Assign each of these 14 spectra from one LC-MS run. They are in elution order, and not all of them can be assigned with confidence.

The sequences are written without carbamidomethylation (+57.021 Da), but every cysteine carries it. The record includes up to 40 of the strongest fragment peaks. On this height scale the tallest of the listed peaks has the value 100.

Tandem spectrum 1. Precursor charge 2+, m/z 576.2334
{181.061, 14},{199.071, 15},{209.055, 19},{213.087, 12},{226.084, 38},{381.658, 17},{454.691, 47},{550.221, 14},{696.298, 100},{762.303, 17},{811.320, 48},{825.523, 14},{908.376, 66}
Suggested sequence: ENPDYRDDQ [strong]
Annotation:
696.298 y5
811.320 y6
908.376 y7
454.691 y7++
226.084 b2-H2O
213.087 PD internal
762.303 PDYRDD internal

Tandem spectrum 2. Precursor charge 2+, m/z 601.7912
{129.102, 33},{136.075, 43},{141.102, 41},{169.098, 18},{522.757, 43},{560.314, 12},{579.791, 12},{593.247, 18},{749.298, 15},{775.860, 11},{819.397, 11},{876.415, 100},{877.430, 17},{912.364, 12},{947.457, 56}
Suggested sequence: ASPAGGSDLNTGR [strong]
Annotation:
560.314 y5
819.397 y8
876.415 y9
947.457 y10
522.757 y11++
141.102 PA-CO internal
169.098 PA internal

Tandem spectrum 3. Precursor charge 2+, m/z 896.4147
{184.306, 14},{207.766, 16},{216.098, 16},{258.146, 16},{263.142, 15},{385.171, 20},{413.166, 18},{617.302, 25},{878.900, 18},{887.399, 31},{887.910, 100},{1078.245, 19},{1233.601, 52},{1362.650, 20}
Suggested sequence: QSDVEGEETKDQGLEK [weak]
Annotation:
1233.601 y11
617.302 y11++
1362.650 y12
216.098 b2
258.146 y2-H2O
413.166 b4-NH3
887.399 precursor-H2O++
887.910 precursor-NH3++

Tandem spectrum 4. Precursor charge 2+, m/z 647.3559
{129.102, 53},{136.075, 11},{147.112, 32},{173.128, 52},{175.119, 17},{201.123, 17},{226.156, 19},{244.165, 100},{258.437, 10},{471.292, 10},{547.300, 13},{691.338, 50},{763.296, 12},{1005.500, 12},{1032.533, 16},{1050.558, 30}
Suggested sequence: SLSEYKDKVPK [strong]
Annotation:
147.112 y1
244.165 y2
547.300 y9++
201.123 b2
129.102 y1-H2O
226.156 y2-H2O
1032.533 b9-H2O
173.128 a2
471.292 KDKV internal
136.075 immonium Y

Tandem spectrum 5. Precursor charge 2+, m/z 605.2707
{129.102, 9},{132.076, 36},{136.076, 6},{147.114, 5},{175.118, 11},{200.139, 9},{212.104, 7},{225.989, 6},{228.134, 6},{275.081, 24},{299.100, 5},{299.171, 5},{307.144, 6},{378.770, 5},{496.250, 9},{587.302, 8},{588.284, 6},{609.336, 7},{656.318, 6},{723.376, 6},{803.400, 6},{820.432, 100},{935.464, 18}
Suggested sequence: none found

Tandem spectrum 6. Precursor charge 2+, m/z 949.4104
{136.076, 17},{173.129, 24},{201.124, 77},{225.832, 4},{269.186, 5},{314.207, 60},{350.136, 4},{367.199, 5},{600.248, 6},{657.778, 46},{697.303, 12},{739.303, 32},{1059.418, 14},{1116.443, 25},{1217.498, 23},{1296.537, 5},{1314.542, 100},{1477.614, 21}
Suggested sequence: unassigned

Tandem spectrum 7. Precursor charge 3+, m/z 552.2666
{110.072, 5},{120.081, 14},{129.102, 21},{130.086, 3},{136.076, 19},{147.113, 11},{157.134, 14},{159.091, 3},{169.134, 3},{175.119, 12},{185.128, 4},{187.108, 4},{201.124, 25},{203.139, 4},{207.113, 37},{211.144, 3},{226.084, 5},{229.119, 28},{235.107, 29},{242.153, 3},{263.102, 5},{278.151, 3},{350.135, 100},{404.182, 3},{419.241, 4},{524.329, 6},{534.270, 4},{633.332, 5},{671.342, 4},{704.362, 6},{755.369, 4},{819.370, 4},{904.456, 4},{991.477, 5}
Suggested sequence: no reliable match

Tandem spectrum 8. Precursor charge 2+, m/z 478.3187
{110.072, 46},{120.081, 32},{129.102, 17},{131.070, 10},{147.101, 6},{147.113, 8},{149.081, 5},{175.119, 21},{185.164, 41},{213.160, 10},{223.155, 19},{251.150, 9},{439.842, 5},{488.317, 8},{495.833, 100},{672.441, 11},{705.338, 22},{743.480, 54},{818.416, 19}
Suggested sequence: VLAAILLSR [strong]
Annotation:
175.119 y1
488.317 y4
672.441 y6
743.480 y7
213.160 b2
185.164 a2

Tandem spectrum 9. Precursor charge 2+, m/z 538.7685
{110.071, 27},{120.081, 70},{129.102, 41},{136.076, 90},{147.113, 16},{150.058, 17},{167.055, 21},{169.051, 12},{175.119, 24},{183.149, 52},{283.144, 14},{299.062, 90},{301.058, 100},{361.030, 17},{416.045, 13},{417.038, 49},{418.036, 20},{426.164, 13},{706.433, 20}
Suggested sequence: no confident match

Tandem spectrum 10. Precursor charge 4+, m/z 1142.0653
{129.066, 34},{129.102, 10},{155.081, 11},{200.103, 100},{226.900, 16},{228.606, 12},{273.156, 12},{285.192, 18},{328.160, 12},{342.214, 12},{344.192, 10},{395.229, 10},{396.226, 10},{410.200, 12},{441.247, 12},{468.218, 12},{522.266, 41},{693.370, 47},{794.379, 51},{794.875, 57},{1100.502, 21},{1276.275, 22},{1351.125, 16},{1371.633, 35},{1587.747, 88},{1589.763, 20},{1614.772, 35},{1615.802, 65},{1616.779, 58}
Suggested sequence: no reliable match

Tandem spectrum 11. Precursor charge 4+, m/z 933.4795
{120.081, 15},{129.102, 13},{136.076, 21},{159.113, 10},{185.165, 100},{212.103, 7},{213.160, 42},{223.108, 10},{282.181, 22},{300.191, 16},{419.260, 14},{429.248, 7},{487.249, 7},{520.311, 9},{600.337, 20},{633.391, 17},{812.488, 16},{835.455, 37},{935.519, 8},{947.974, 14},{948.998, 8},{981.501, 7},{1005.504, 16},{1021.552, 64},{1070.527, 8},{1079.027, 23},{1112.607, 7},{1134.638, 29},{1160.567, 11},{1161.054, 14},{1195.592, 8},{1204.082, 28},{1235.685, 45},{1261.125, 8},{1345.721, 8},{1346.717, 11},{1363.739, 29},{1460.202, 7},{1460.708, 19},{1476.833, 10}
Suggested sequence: unassigned

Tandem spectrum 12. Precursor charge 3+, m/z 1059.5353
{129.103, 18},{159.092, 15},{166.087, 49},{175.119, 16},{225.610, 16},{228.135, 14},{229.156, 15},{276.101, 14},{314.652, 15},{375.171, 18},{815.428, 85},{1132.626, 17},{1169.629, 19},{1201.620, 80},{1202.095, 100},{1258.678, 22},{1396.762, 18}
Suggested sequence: not identified

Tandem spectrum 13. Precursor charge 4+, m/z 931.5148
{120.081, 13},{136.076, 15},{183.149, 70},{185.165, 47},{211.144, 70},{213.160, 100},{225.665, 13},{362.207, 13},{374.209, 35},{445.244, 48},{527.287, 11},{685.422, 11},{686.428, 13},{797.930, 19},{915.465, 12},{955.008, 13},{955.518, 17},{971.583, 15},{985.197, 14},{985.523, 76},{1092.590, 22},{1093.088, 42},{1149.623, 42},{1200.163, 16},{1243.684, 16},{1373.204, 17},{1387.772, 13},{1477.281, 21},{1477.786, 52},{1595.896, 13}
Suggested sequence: LVIPLYAPIEESTLYIDVVHANATEGTKPLIGSAK [weak]
Annotation:
362.207 y4
685.422 y7
971.583 y10
797.930 y16++
1092.590 y21++
1477.281 y28++
985.197 y28+++
213.160 b2
185.165 a2
374.209 PLY internal
445.244 PLYA internal
136.076 immonium Y
1093.088 y21++ isotope
1477.786 y28++ isotope

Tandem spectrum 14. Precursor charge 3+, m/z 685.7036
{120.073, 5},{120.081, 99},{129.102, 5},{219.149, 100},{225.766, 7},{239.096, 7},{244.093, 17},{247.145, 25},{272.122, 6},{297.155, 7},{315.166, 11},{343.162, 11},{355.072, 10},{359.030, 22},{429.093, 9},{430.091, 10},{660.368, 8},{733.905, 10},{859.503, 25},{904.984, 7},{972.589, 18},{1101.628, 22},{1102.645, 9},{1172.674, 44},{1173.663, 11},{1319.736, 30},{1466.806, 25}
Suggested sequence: none found

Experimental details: Species: Solanum lycopersicum. The proteins were cleaved with trypsin. The instrument used was Q Exactive.